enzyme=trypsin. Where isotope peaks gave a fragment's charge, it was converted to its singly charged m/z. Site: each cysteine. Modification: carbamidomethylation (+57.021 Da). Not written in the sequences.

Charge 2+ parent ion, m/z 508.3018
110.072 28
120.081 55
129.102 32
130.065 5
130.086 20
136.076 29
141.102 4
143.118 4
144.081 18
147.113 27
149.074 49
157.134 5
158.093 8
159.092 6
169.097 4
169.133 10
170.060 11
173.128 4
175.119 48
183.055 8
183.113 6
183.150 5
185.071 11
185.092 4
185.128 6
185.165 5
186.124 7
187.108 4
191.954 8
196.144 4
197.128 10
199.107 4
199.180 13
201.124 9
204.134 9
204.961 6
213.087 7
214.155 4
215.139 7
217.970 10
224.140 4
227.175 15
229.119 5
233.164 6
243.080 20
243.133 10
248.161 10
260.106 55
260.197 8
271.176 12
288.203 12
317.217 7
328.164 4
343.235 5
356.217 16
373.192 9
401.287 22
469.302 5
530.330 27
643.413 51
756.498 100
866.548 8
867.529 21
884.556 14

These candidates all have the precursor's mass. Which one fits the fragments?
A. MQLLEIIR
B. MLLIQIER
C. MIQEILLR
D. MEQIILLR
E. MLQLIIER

Answer: A
b and y ions matched: 9 for A, 2 for B, 6 for C, 4 for D and 5 for E.

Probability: 99%
Marked peaks: 158.093: y1-NH3 | 175.119: y1 | 199.180: int LL-CO | 215.139: int LE-CO | 227.175: int LL | 243.080: b2-NH3 | 243.133: int LE | 260.106: b2 | 271.176: y2-NH3 | 288.203: y2 | 356.217: int LLE | 373.192: b3 | 401.287: y3 | 469.302: int LLEI | 530.330: y4 | 643.413: y5 | 756.498: y6 | 866.548: y7-H2O | 867.529: y7-NH3 | 884.556: y7